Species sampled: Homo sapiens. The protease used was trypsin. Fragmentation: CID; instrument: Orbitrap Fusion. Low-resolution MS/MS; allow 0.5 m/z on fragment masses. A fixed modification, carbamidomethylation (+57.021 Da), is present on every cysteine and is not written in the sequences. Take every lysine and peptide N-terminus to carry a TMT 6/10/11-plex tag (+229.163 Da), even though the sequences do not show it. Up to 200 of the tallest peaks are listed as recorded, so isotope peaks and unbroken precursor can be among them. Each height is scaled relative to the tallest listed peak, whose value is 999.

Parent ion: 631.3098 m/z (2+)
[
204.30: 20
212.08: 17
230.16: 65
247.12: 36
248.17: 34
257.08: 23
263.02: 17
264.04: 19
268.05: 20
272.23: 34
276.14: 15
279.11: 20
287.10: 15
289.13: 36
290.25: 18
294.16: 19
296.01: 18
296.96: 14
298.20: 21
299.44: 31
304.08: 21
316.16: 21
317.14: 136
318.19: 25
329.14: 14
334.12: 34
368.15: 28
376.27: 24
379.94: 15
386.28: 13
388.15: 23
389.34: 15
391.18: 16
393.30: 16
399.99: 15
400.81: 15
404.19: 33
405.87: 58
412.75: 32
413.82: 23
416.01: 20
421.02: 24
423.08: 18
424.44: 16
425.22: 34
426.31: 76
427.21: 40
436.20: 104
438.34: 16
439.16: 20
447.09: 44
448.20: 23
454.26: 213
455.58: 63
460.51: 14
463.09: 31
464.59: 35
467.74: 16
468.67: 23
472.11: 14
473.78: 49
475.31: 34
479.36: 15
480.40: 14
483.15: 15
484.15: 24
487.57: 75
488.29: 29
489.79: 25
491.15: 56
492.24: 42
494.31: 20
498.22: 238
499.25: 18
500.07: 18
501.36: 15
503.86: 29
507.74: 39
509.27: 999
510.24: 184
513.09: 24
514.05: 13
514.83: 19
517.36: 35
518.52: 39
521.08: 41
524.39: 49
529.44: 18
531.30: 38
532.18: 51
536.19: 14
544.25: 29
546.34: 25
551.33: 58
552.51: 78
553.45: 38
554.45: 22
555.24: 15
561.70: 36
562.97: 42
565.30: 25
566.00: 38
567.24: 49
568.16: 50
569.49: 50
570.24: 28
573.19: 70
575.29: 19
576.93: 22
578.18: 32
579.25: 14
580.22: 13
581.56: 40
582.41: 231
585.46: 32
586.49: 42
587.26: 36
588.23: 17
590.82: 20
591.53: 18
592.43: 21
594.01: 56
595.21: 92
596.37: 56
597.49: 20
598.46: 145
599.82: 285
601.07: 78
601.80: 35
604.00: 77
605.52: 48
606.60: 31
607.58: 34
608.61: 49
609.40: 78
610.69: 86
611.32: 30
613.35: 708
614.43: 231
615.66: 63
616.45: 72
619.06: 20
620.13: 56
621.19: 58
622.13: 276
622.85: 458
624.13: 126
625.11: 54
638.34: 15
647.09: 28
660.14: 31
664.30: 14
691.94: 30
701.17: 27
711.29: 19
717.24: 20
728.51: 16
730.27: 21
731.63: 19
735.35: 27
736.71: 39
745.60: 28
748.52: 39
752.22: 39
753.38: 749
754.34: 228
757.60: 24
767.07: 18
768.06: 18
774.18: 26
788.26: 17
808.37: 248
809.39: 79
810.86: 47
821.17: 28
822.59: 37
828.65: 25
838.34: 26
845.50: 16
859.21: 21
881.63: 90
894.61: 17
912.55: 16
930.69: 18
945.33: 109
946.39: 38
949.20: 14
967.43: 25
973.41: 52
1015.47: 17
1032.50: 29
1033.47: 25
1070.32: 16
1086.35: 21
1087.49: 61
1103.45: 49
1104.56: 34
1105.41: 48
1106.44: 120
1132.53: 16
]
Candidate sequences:
#1 SHPSDGYNR - confident
Modified residues: only the fixed ones; Formula: C50[13C]4H81N16[15N]O18; Matched intensity: 33%; Bond coverage: 7 of 8; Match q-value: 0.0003; Protein: Periphilin-1 (PPHLN1, Q8NEY8); Protein positions: 21-29; Taxon: Homo sapiens
Fragment assignments:
317.14	b1
426.31	a2
436.20	b2-H2O
454.26	b2
509.27	y4
510.24	y4+i
551.33	b3
622.13	precursor-H2O^2
624.13	y5
625.11	y5+i
735.35	b5-H2O
753.38	b5
754.34	b5+i
808.37	y7
809.39	y7+i
945.33	y8
946.39	y8+i
973.41	b7
1087.49	b8